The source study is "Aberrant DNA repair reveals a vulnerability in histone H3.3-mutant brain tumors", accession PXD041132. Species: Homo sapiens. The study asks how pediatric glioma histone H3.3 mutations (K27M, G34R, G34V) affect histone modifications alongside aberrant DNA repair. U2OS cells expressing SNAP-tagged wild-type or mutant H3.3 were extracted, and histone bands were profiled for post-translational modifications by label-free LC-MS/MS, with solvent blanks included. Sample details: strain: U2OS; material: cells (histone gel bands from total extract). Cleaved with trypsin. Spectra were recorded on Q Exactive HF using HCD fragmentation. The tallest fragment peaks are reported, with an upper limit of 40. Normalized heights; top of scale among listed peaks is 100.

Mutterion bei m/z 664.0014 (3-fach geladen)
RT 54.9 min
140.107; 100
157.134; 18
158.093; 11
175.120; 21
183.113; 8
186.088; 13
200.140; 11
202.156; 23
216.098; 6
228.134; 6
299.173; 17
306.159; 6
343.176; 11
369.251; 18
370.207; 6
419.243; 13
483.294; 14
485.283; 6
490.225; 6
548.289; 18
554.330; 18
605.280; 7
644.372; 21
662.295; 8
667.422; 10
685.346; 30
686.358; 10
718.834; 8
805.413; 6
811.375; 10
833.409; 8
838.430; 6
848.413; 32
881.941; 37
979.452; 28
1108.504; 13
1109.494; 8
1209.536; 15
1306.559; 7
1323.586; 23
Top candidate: K[Propionyl]K[Propionyl]NAINTEMYHEIMR
How sure: 0.85
Lower-ranked matches: [Propionyl]-KK[Propionyl]NAINTEMYHEIMR (0.05)
These differ only in where the modification sits.
Mods: propionylation on K1 and propionylation on K2
Chemical formula: C86H140N24O26S2
Theoretical neutral mass: 1988.9812 Da
Mass error: +0.6 ppm
Explained intensity: 63%
Cleavages seen: 13 of 14
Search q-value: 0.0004
Protein's organism: Homo sapiens
Measured neutral mass: 1988.982 Da
Order not fixed by the main ion series: none
Peak assignments for the leading candidate: 157.134: a1, 158.093: y1-NH3, 175.120: y1, 186.088: internal NA, 200.140: internal IN-CO, 216.098: internal NT, 228.134: internal IN, 299.173: internal K[Propionyl]N, 306.159: y2, 343.176: y5(2+), 369.251: b2, 370.207: internal K[Propionyl]NA, 419.243: y3, 483.294: b3, 490.225: y7(2+), 548.289: y4, 554.330: b4, 605.280: y9(2+), 662.295: y10(2+), 667.422: b5, 685.346: y5, 718.834: y11(2+), 811.375: y13(2+), 848.413: y6, 979.452: y7, 1108.504: y8, 1209.536: y9, 1306.559: y10-NH3, 1323.586: y10